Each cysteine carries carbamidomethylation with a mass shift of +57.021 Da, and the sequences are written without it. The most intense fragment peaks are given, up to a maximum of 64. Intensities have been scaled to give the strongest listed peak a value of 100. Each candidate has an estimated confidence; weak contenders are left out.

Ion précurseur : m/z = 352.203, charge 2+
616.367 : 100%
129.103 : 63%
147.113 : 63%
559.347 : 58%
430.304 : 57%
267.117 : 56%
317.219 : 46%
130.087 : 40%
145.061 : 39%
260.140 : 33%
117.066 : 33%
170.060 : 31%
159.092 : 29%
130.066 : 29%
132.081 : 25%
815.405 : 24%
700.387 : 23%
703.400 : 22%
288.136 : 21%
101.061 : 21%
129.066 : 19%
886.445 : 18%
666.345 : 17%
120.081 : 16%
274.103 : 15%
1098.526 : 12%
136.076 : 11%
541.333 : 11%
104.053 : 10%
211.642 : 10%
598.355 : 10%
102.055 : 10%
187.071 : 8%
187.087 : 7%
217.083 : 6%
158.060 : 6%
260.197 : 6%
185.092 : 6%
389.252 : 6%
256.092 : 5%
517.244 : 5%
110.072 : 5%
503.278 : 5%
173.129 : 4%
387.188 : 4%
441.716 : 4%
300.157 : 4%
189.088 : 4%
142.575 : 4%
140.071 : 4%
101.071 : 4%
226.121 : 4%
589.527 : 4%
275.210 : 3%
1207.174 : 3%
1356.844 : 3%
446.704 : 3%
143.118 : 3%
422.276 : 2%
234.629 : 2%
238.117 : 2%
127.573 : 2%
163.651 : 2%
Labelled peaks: y6 = 616.367, y1-18 = 129.103, y1 = 147.113, y5 = 559.347, y4 = 430.304, y3 = 317.219, y1-17 = 130.087, b2 = 145.061, a2 = 117.066, precursor = 703.400, b3 = 274.103, y5-18 = 541.333, y6-18 = 598.355, immonium E = 102.055, int GE = 187.071, y2 = 260.197, b3-18 = 256.092, b4 = 387.188, int GEI = 300.157
Possible identities: {"SGEIGIK": "more likely than not, 80%", "SGELGIK": "less likely, 20%"}
Mass alone cannot separate the I and L versions.
Neutral mass: 702.391 Da

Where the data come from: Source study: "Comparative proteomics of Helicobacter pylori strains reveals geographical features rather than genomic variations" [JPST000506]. Conditions of this sample: organism: Helicobacter pylori. Protease used: trypsin.